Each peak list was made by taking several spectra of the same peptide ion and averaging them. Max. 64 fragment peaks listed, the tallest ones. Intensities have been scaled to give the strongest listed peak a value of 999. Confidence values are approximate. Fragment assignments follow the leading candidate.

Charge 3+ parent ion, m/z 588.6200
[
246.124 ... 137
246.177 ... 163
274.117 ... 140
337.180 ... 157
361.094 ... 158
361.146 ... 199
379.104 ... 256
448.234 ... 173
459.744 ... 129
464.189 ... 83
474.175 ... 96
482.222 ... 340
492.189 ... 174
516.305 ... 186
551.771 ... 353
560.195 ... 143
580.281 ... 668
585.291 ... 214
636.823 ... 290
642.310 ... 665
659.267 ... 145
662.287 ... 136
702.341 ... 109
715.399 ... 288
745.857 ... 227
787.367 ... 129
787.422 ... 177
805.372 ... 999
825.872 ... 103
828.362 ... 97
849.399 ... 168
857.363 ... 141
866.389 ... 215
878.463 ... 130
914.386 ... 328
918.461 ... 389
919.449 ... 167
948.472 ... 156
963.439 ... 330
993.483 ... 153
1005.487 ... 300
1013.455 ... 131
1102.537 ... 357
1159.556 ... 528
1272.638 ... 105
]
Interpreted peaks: 246.177 -> y2, 448.234 -> y4, 585.291 -> y5, 642.310 -> y6, 805.372 -> y7, 918.461 -> y8, 1005.487 -> y9, 1102.537 -> y10, 551.771 -> y10 2+, 1159.556 -> y11, 580.281 -> y11 2+, 1272.638 -> y12, 636.823 -> y12 2+, 745.857 -> y14 2+, 825.872 -> y15 2+, 274.117 -> b2, 361.146 -> b3, 492.189 -> b4, 662.287 -> b6, 787.367 -> y7-H2O, 474.175 -> b4-H2O, 828.362 -> b8-H2O, 246.124 -> a2, 464.189 -> a4, 361.094 -> int. C[Carbamidomethyl]SM-H2O, 379.104 -> int. C[Carbamidomethyl]SM, 919.449 -> y8 iso1
Peptide call: LC[Carbamidomethyl]SMIGPSIYGHSDVK, 99%
Explained intensity: 68%; Bonds covered: 13 of 15; Residues the ladder does not order: S13-D14, V15-K16

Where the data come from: The origin of the sample is Zea mays. How were the ions fragmented? By CID.